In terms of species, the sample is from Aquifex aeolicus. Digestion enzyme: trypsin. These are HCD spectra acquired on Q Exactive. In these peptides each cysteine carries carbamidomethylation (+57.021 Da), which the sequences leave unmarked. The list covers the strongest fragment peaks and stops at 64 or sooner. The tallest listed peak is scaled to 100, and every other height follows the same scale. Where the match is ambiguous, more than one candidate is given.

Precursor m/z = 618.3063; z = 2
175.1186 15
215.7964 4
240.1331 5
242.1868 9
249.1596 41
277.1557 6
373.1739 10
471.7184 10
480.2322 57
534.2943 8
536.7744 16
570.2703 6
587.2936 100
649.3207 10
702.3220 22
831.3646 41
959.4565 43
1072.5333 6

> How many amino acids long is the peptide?
9 amino acid residues.

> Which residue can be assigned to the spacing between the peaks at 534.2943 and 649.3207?
A difference of 115.0264 is observed; it matches aspartate (D), residue mass 115.0269.

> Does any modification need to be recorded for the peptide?
No modifications to list.

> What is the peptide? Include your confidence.
YLKEDPWER, 99%

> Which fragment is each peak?
175.1186 (y(1)) | 242.1868 (internal LK) | 249.1596 (a(2)) | 277.1557 (b(2)) | 373.1739 (internal KED) | 471.7184 (y(7)-NH3(2+)) | 480.2322 (y(7)(2+)) | 534.2943 (b(4)) | 536.7744 (y(8)(2+)) | 570.2703 (y(4)-NH3) | 587.2936 (y(4)) | 649.3207 (b(5)) | 702.3220 (y(5)) | 831.3646 (y(6)) | 959.4565 (y(7)) | 1072.5333 (y(8))

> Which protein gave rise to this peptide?
Oxaloacetate decarboxylase subunit alpha (oadA, A0A9D0YS83), residues 64 to 72; it is shared, with other genes numbering 1.

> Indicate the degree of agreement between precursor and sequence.
m/z calculated: 618.3064. Resulting error: -0.2 ppm.

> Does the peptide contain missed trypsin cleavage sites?
1 found, after K3.